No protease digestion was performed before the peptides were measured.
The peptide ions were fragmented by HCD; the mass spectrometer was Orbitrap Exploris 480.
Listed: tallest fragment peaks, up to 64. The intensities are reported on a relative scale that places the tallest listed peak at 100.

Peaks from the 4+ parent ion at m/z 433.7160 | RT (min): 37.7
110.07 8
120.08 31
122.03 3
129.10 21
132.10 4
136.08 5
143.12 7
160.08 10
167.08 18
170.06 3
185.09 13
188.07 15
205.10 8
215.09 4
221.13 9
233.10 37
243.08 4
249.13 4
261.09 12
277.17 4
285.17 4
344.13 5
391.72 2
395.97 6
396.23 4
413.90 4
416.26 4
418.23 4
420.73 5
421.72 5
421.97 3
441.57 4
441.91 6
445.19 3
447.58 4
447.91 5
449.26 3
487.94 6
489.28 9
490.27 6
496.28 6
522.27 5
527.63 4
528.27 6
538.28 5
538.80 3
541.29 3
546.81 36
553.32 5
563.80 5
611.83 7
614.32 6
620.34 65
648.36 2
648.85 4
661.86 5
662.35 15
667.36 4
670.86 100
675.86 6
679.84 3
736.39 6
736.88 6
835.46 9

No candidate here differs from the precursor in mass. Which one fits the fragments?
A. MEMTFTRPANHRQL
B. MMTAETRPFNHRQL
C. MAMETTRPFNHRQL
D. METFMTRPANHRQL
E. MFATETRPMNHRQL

The answer is A, MEMTFTRPANHRQL. Matched fragment ions of the b and y series: 15 for A, 5 for B, 5 for C, 11 for D and 5 for E.

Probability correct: 99%
Peaks accounted for: y1 (132.10) | y3 (416.26) | y4 (553.32) | y4²⁺ (277.17) | y5 (667.36) | y7 (835.46) | y7²⁺ (418.23) | y8²⁺ (496.28) | y9²⁺ (546.81) | y10²⁺ (620.34) | y10³⁺ (413.90) | y11²⁺ (670.86) | y11³⁺ (447.58) | y12²⁺ (736.39) | b2 (261.09) | y10-NH3²⁺ (611.83) | y11-H2O²⁺ (661.86) | y11-NH3²⁺ (662.35) | b2-H2O (243.08) | a2 (233.10) | int TF-CO (221.13) | int TF (249.13) | int RQ (285.17) | imm(H) (110.07) | imm(F) (120.08) | y11³⁺ 13C (447.91)